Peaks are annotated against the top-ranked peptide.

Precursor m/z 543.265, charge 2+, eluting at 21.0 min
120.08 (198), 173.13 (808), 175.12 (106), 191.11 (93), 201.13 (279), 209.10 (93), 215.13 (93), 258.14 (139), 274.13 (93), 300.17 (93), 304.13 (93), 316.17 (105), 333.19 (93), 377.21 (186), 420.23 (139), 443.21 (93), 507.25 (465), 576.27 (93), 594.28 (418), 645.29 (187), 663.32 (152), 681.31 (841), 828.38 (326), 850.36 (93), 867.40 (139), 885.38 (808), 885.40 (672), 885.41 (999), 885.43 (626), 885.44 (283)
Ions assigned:
175.12  y(1)
333.19  y(3)
420.23  y(4)
507.25  y(5)
594.28  y(6)
681.31  y(7)
828.38  y(8)
885.40  y(9)
443.21  y(9)^2
201.13  b(2)
258.14  b(3)
576.27  y(6)-H2O
867.40  y(9)-H2O
173.13  a(2)
120.08  imm. F
First choice: SIGFSSSSTGR
Assignment confidence: high, 99%
Molecular formula: C44H72N14O18; Theoretical neutral mass: 1084.5149 Da; Explained intensity: 55%; Bond coverage: 8 of 10; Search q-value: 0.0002; Protein: Pyrimidine/purine nucleoside phosphorylase (ppnP, P0C039); Taxon: Escherichia coli; Stretches of unproven order: S1-I2, T9-G10

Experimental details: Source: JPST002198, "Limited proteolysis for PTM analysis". Proteins were proteolysed with trypsin. Data were collected on TripleTOF 5600.